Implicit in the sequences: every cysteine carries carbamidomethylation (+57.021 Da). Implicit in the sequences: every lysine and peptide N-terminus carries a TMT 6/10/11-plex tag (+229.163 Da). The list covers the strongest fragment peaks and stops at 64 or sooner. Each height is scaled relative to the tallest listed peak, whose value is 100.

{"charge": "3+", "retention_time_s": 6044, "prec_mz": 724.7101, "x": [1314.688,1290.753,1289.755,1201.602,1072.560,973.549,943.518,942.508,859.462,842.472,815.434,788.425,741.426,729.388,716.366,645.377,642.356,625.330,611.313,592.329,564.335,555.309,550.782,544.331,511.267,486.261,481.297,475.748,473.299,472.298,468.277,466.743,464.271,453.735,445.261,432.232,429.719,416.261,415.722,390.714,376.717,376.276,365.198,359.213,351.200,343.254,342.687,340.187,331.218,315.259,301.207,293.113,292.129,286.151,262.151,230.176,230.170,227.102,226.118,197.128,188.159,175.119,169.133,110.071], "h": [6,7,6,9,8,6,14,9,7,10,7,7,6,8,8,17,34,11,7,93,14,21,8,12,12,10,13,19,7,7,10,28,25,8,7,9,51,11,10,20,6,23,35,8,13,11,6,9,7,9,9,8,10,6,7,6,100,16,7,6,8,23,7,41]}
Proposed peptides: {"AYQHELEETTVPEIQR": 0.99}
Mods: only the fixed ones
Molecular formula: C92[13C]4H151N24[15N]O32
Matched intensity: 60%
Backbone bonds with an ion: 13 of 15
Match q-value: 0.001
Observed mass: 2171.108 Da
Termini: one end was not made by the enzyme
Peak identities:
175.119	y1
416.261	y3
642.356	y5
741.426	y6
842.472	y7
943.518	y8
1072.560	y9
1201.602	y10
1314.688	y11
301.207	b1
464.271	b2
592.329	b3
729.388	b4
365.198	b4^2
429.719	b5^2
486.261	b6^2
550.782	b7^2
286.151	y2-NH3
625.330	y5-NH3
564.335	a3
169.133	int VP-CO
197.128	int VP
227.102	int PE
292.129	int YQ
340.187	int PEI
110.071	immonium H
230.170	tag ion

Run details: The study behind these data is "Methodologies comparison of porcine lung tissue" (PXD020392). The sample originates from Sus scrofa domesticus. Sample details: material: lung tissue; tmt mix: control and hydrogen sulfide inhalation lung samples; fraction: fraction 4. Proteins were cut into peptides with trypsin. The mass spectrometer used was Orbitrap Fusion Lumos, with HCD as the fragmentation method.